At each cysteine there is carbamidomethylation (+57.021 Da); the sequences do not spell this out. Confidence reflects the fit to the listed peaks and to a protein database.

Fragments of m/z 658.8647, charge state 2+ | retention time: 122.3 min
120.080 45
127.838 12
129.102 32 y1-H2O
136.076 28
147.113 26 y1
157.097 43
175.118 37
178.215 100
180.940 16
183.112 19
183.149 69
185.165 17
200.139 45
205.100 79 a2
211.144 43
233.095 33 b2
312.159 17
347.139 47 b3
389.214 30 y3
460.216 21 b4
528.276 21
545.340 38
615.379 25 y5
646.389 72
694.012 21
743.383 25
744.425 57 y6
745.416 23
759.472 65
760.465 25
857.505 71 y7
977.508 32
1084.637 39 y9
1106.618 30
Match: TMNILELINQK
Confidence: 99%
Next best: n/a
Elemental formula: C57H101N15O18S; Calculated monoisotopic mass: 1315.7170 Da; Precursor error: -1.6 ppm; Share of listed intensity explained: 35%; Source protein: Phospholipid-transporting ATPase IF (ATP11B, Q9Y2G3); Location: 726-736; Organism: Homo sapiens; Measured neutral mass: 1315.715 Da; Stretches of unproven order: T1-M2, N9-Q10

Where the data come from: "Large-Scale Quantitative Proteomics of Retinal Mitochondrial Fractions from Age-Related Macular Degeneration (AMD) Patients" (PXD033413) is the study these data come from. This one is from Homo sapiens. Sample conditions: material: retinal pigment epithelium, organelle-enriched fraction; clinical group: no AMD (Minnesota Grading System stage 1). The proteins underwent trypsin digestion. The mass spectrometer was Orbitrap Fusion Lumos.